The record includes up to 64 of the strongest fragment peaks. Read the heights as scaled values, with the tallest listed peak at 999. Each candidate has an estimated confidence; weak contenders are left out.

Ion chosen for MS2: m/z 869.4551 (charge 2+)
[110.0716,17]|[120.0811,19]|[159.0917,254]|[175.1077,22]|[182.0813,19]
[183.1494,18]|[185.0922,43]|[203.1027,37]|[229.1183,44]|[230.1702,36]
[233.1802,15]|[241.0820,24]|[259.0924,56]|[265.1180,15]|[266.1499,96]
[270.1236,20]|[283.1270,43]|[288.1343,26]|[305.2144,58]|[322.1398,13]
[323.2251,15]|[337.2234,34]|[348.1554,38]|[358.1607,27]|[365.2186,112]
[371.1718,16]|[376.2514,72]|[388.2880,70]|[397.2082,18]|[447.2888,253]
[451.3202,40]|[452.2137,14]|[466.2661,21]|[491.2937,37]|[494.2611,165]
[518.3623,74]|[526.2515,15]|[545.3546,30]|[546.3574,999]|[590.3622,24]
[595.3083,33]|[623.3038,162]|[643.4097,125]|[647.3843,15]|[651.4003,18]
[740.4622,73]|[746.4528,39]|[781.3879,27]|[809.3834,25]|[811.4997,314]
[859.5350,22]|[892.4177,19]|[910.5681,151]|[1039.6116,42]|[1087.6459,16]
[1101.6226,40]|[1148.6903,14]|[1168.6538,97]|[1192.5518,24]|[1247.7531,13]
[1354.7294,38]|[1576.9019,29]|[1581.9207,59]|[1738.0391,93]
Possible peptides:
* (+304.21)-AAVPPAVEEWTTY | 0.99
Theoretical neutral mass: 1736.8946 Da | Share of listed intensity explained: 79% | Bond coverage: 12 of 12 | Protein match: MICOS complex subunit MIC13 (CUNH19orf70, A0A9F2R9T9) | Position in protein: 46-58 | Taxon: Python bivittatus | Neutral mass: 1736.896 Da | Termini: one end was not made by the enzyme | Order taken from the database: none
Peak annotations: 546.3574 [b(3)], 811.4997 [b(6)], 159.0917 [immonium W], 447.2888 [b(2)], 494.2611 [internal-PPAVE], 623.3038 [internal-PPAVEE], 910.5681 [b(7)], 643.4097 [b(4)], 365.2186 [internal-AVPP], 1168.6538 [b(9)], 266.1499 [internal-PPA], 518.3623 [a(3)], 740.4622 [b(5)], 376.2514 [b(1)], 305.2144 [whole tag], 259.0924 [internal-EE], 229.1183 [internal-VE], 185.0922 [internal-TT-H2O], 283.1270 [y(2)], 1039.6116 [b(8)], 1354.7294 [b(10)], 203.1027 [internal-TT], 358.1607 [internal-VEE], 288.1343 [internal-WT], 241.0820 [internal-EE-H2O], 1192.5518 [y(10)], 175.1077 [internal-TT-CO], 270.1236 [internal-WT-H2O], 182.0813 [y(1)], 397.2082 [internal-PAVE], 265.1180 [y(2)-H2O], 526.2515 [internal-PAVEE]

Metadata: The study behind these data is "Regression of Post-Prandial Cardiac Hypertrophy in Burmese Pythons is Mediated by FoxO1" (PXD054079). Sample source (organism): Python bivittatus. Conditions of this sample: material: heart ventricle tissue; mixed: pooled feeding timepoints (TMT multiplex). The digest was prepared with trypsin. Recorded on Q Exactive HF-X. Note that fragments of known charge are reported as if singly charged.